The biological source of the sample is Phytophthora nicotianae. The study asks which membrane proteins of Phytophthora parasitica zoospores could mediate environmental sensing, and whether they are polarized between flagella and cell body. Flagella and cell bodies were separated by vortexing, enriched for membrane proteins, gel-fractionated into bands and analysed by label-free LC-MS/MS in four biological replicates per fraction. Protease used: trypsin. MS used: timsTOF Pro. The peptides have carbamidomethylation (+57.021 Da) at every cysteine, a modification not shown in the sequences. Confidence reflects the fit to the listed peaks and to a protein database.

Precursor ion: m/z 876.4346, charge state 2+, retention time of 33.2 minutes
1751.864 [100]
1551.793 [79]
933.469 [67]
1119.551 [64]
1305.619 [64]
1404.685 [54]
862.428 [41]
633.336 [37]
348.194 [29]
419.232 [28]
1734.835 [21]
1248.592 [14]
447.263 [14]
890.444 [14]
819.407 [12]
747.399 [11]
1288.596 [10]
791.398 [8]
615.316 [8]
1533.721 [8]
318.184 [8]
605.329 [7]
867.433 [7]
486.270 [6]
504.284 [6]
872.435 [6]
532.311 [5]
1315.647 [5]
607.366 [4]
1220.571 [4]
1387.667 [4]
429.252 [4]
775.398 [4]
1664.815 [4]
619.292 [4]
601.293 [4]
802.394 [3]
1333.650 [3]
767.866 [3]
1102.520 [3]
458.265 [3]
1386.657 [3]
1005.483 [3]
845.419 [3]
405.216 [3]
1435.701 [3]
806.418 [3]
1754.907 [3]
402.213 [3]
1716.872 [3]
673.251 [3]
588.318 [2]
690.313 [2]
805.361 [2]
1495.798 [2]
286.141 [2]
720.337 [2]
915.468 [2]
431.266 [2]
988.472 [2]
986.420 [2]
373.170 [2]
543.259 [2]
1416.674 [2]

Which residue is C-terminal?
K (lysine).

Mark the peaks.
{"y3 +NGK": 318.184, "y4 +T": 419.232, "y5 +I": 532.311, "y7 +NT": 747.399, "y8 +D": 862.428, "y9 +A": 933.469, "y10 +W": 1119.551, "y11 +E": 1248.592, "y12 +G": 1305.619, "y13 +V": 1404.685, "b3 +SLF": 348.194, "b4 +V": 447.263, "b5 +G": 504.284, "b6 +E": 633.336, "b7 +W": 819.407, "b8 +A": 890.444, "b9 +D": 1005.483, "b11 +NT": 1220.571, "b12 +I": 1333.650, "y9-18": 915.468, "y10-17": 1102.520, "y12-17": 1288.596, "y13-18": 1386.657, "y13-17": 1387.667, "y14-17^2": 767.866, "b4-18": 429.252, "b5-18": 486.270, "b6-18": 615.316, "b8-18": 872.435, "b12-18": 1315.647, "b13-18": 1416.674, "a6": 605.329, "prec-18^2": 867.433, "prec": 1751.864, "VGE internal": 286.141}

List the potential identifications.
SLFVGEWADNTITNGK
Confidence in the match: secure
Next best: n/a